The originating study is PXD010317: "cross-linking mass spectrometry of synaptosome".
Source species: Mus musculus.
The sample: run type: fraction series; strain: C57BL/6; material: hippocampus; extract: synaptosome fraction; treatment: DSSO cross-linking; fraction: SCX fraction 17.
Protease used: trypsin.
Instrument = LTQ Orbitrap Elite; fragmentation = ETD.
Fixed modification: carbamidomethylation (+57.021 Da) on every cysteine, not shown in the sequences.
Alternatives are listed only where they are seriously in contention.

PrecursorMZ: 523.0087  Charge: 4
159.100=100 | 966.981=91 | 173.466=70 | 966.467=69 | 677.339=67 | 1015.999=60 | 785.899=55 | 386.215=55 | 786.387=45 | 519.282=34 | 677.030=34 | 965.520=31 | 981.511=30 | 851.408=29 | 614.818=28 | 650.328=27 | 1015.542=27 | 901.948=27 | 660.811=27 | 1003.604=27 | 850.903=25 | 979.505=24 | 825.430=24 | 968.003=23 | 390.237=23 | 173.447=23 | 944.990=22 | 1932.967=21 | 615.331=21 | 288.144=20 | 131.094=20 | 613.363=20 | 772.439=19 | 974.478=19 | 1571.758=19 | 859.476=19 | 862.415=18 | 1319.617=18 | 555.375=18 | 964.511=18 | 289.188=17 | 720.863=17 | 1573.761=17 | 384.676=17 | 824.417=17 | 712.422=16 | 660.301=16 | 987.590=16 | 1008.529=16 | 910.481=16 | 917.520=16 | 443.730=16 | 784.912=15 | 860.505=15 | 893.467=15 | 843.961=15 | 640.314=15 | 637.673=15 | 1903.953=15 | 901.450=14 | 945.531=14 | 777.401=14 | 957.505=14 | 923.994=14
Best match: VATTEMDPRWDDLVRER, very high, 99%
Precursor mass error: -0.1 ppm; Intensity explained: 34%; Organism: Mus musculus; Residues the ladder does not order: V1-T3, D7-P8, R9-W10, D12-R15
Annotation: {"z1": 159.100, "z2": 288.144, "c3": 289.188, "z6^2": 386.215, "c4": 390.237, "z7^2": 443.730, "c5": 519.282, "z9^2": 614.818, "c6": 650.328, "c11^2": 660.301, "z11^2": 720.863, "z12^2": 786.387, "z13^2": 850.903, "z13^2 13C": 851.408, "c15^2": 901.948, "c16^2": 966.467, "c11": 1319.617, "z12": 1571.758}